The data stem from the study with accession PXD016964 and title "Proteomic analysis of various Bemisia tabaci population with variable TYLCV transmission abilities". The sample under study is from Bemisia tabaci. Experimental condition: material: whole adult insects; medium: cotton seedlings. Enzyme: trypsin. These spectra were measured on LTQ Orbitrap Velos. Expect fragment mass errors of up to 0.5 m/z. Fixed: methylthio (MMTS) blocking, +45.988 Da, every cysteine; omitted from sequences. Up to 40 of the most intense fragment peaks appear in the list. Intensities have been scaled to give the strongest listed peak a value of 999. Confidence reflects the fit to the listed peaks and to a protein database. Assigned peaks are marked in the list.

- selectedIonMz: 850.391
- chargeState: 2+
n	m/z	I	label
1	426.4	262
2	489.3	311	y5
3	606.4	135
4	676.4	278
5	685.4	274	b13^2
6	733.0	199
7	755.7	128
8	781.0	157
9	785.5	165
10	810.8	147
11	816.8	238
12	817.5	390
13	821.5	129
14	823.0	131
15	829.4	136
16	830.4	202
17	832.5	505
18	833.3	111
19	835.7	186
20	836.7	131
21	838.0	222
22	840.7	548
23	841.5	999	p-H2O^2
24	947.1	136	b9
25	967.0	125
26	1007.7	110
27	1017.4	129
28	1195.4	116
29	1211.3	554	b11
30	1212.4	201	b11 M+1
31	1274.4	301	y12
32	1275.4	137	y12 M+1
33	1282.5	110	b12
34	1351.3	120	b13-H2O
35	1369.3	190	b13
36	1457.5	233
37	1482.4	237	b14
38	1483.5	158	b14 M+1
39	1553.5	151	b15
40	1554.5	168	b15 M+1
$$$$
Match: RPGDIASSYCDASLAK, probability 0.90
Explained intensity: 44%
Backbone bonds with an ion: 7 of 15
Source protein: UDP-glucose 4-epimerase (BEMITA_LOCUS9619, A0A9P0AFY7)
Protein positions: 341-356
Taxon: Bemisia tabaci
Precursor neutral mass: 1698.767 Da
Residues whose order the peaks leave open: R1-D4, I5-Y9, C10-D11